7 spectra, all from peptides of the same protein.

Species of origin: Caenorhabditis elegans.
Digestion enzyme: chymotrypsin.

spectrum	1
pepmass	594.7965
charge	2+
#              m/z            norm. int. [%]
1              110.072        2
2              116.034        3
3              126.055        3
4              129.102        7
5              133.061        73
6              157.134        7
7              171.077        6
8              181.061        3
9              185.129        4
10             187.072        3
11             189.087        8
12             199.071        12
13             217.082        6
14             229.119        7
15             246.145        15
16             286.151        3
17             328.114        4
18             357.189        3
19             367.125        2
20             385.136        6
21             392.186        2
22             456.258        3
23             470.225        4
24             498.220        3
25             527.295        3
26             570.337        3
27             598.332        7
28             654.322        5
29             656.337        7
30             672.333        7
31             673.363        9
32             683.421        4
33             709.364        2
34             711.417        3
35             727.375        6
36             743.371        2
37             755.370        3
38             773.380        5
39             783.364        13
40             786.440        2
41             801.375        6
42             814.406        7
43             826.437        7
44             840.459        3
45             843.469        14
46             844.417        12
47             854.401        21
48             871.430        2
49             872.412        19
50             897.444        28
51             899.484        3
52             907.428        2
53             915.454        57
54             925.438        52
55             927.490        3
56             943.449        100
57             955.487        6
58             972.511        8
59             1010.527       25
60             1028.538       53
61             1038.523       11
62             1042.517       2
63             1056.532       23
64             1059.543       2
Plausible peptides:
- ESEGIREAAIN (confidence 99%)
Ion assignments: 133.061: y1+, 246.145: y2+, 673.363: y6+, 843.469: y8+, 972.511: y9+, 1059.543: y10+, 217.082: b2+, 672.333: b6+, 801.375: b7+, 872.412: b8+, 943.449: b9+, 1056.532: b10+, 116.034: y1-NH3+, 229.119: y2-NH3+, 656.337: y6-NH3+, 826.437: y8-NH3+, 955.487: y9-NH3+, 1042.517: y10-NH3+, 199.071: b2-H2O+, 328.114: b3-H2O+, 385.136: b4-H2O+, 498.220: b5-H2O+, 654.322: b6-H2O+, 783.364: b7-H2O+, 392.186: b7-H2O++, 854.401: b8-H2O+, 925.438: b9-H2O+, 1038.523: b10-H2O+, 189.087: a2+, 773.380: a7+, 844.417: a8+, 915.454: a9+, 1028.538: a10+, 157.134: int(AI-CO), 185.129: int(AI), 187.072: int(EG), 286.151: int(RE), 357.189: int(REA), 456.258: int(EGIR)

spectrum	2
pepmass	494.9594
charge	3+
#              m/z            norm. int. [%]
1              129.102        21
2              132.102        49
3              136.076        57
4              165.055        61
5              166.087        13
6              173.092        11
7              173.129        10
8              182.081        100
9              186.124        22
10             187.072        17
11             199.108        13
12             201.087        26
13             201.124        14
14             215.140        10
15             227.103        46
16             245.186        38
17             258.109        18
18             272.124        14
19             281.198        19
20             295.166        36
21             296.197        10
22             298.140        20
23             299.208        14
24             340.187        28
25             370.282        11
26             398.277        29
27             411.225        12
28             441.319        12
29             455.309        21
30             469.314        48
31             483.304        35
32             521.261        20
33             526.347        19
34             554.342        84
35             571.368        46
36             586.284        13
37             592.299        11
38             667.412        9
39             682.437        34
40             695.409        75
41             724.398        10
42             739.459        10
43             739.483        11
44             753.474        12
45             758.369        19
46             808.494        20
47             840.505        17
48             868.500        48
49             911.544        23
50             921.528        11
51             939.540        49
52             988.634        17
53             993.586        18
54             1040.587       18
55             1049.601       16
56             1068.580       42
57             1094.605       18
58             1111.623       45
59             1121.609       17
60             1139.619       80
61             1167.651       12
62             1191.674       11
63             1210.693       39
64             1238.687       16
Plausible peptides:
- RINVAKGEAEAVIL (confidence 99%)
Ion assignments: 132.102: y1+, 245.186: y2+, 483.304: b4+, 554.342: b5+, 682.437: b6+, 739.459: b7+, 868.500: b8+, 939.540: b9+, 1068.580: b10+, 1139.619: b11+, 1238.687: b12+, 921.528: b9-H2O+, 1121.609: b11-H2O+, 455.309: a4+, 526.347: a5+, 840.505: a8+, 911.544: a9+, 1040.587: a10+, 1111.623: a11+, 1210.693: a12+, 258.109: int(GEA), 272.124: int(AEA), 299.208: int(VAK)

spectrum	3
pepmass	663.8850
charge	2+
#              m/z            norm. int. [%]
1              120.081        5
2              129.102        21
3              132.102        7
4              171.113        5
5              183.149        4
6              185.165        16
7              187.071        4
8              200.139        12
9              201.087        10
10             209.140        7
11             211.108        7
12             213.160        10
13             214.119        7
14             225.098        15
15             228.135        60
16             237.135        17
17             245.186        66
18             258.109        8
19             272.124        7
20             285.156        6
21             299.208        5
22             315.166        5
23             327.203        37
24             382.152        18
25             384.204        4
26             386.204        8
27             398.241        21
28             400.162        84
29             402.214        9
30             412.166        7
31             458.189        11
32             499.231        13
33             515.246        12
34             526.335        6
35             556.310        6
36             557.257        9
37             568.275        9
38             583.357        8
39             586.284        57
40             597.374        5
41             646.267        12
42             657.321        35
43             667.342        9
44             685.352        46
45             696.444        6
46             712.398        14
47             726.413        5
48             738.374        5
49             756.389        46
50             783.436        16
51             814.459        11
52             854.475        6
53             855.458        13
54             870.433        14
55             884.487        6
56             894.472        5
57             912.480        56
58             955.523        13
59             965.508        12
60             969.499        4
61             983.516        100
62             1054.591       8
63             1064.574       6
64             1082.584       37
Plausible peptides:
- INVAKGEAEAVIL (confidence 99%)
Ion assignments: 132.102: y1+, 245.186: y2+, 228.135: b2+, 327.203: b3+, 398.241: b4+, 526.335: b5+, 583.357: b6+, 712.398: b7+, 783.436: b8+, 912.480: b9+, 983.516: b10+, 1082.584: b11+, 211.108: b2-NH3+, 894.472: b9-H2O+, 965.508: b10-H2O+, 1064.574: b11-H2O+, 200.139: a2+, 299.208: a3+, 884.487: a9+, 955.523: a10+, 1054.591: a11+, 171.113: int(VA), 185.165: int(VI-CO), 187.071: int(GE), 201.087: int(EA), 213.160: int(VI), 214.119: int(NV), 258.109: int(GEA), 272.124: int(AEA), 285.156: int(NVA), 315.166: int(KGE), 386.204: int(AKGE)

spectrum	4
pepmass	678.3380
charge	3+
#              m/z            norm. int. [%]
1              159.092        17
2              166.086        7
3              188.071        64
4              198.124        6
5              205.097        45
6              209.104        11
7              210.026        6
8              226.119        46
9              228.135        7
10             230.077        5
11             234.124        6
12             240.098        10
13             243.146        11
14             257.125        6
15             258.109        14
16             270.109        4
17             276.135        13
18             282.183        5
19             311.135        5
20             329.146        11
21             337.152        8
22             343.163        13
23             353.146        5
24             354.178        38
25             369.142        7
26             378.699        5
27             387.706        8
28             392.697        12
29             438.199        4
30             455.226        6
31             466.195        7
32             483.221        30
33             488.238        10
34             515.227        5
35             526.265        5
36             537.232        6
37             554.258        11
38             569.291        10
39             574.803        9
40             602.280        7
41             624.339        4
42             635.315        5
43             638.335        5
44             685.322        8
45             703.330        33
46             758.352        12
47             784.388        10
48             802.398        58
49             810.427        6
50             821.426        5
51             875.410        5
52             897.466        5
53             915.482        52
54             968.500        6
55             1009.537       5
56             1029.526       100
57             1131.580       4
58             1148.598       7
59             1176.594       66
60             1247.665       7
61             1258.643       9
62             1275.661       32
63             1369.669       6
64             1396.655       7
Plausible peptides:
- AHAAHNTVINFVPQQEAW (confidence 99%)
Ion assignments: 205.097: y1+, 276.135: y2+, 758.352: y6+, 209.104: b2+, 488.238: b5+, 602.280: b6+, 703.330: b7+, 802.398: b8+, 915.482: b9+, 1029.526: b10+, 1176.594: b11+, 1275.661: b12+, 638.335: b12++, 515.227: y4-H2O+, 685.322: b7-H2O+, 343.163: b7-H2O++, 784.388: b8-H2O+, 392.697: b8-H2O++, 897.466: b9-H2O+, 1258.643: b12-NH3+, 1148.598: a11+, 1247.665: a12+, 198.124: int(PQ-CO), 226.119: int(PQ), 228.135: int(IN), 240.098: int(QE-H2O), 257.125: int(QQ), 258.109: int(QE), 311.135: int(QEA-H2O), 329.146: int(QEA), 354.178: int(PQQ), 483.221: int(PQQE), 554.258: int(PQQEA), 159.092: imm(W)

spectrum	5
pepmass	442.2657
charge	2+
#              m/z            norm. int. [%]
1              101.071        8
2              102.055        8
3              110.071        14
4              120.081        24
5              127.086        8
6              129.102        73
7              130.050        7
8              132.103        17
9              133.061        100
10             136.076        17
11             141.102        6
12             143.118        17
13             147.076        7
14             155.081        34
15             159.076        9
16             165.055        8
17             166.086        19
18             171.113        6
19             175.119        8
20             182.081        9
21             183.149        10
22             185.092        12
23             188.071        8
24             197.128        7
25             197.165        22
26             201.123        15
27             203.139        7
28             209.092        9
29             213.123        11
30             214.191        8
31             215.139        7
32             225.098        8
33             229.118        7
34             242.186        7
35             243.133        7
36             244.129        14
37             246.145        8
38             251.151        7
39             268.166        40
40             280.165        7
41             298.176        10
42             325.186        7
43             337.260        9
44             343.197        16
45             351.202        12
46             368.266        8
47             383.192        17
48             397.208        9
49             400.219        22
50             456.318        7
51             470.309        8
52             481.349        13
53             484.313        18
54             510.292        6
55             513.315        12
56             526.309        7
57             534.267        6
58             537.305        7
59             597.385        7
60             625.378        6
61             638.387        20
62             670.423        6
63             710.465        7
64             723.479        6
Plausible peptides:
- KILEPGLN (confidence 99%)
Ion assignments: 133.061: y1+, 246.145: y2+, 400.219: y4+, 242.186: b2+, 484.313: b4+, 638.387: b6+, 229.118: y2-NH3+, 383.192: y4-NH3+, 337.260: b3-H2O+, 214.191: a2+, 456.318: a4+, 268.166: int(PGL), 397.208: int(LEPG), 102.055: imm(E)

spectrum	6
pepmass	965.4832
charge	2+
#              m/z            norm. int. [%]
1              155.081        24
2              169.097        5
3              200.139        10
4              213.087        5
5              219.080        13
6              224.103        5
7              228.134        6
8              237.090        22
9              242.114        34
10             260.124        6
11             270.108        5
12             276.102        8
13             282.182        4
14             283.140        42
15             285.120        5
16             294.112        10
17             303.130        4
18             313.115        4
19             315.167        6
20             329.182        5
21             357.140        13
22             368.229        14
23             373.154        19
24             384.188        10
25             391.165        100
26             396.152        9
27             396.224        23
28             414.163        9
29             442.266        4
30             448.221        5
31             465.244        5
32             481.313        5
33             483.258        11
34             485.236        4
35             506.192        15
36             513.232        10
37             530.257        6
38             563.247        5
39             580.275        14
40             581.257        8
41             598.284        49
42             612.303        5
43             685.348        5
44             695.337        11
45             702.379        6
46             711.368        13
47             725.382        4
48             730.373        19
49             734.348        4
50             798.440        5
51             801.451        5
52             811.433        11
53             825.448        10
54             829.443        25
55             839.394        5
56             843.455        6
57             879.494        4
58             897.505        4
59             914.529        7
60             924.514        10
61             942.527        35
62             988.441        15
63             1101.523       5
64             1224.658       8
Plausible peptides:
- AKESNTVVLPANLSDPGSM (confidence 99%)
Ion assignments: 237.090: y2+, 294.112: y3+, 391.165: y4+, 506.192: y5+, 988.441: y10+, 1101.523: y11+, 200.139: b2+, 329.182: b3+, 530.257: b5+, 730.373: b7+, 829.443: b8+, 942.527: b9+, 1224.658: b12+, 219.080: y2-H2O+, 276.102: y3-H2O+, 373.154: y4-H2O+, 513.232: b5-NH3+, 811.433: b8-H2O+, 924.514: b9-H2O+, 702.379: a7+, 801.451: a8+, 914.529: a9+, 155.081: int(PG), 169.097: int(PA), 213.087: int(DP), 224.103: int(PGS-H2O), 228.134: int(NL), 242.114: int(PGS), 270.108: int(DPG), 282.182: int(LPA), 283.140: int(PAN), 285.120: int(SNT-H2O), 303.130: int(SNT), 315.167: int(NTV), 357.140: int(SDPG), 396.224: int(LPAN), 483.258: int(PANLS), 598.284: int(PANLSD)

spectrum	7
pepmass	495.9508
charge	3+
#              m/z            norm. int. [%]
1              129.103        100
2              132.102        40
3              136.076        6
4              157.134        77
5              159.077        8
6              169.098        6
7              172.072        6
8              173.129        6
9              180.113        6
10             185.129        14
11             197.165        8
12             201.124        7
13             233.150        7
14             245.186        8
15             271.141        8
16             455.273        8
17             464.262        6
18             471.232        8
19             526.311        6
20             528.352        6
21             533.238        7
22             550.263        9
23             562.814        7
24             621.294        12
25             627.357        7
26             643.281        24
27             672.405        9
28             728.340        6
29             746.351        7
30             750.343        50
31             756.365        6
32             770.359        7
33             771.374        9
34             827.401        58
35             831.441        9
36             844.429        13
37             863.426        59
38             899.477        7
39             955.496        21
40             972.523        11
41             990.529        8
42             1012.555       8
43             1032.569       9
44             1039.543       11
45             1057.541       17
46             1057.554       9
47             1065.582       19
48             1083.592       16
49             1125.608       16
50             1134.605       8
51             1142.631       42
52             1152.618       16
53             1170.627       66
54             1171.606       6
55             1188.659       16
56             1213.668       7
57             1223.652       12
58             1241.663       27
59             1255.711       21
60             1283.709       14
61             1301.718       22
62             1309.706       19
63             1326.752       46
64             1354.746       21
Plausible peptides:
- AINRAEGDKKSAIL (confidence 99%)
Ion assignments: 132.102: y1+, 245.186: y2+, 1301.718: y12+, 185.129: b2+, 455.273: b4+, 526.311: b5+, 827.401: b8+, 955.496: b9+, 1083.592: b10+, 1170.627: b11+, 1241.663: b12+, 1354.746: b13+, 1283.709: y12-H2O+, 1065.582: b10-H2O+, 1152.618: b11-H2O+, 1223.652: b12-H2O+, 157.134: a2+, 1142.631: a11+, 1213.668: a12+, 1326.752: a13+, 471.232: int(NRAE)

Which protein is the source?
Stomatin-like protein stl-1 (stl-1, H2FLJ1).

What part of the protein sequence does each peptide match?
AHAAHNTVINFVPQQEAW (30-47), KILEPGLN (57-64), ESEGIREAAIN (206-216), AINRAEGDKKSAIL (214-227), RINVAKGEAEAVIL (236-249), INVAKGEAEAVIL (237-249), AKESNTVVLPANLSDPGSM (290-308).

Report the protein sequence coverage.
Coverage: 81 of 324 residues, 25%.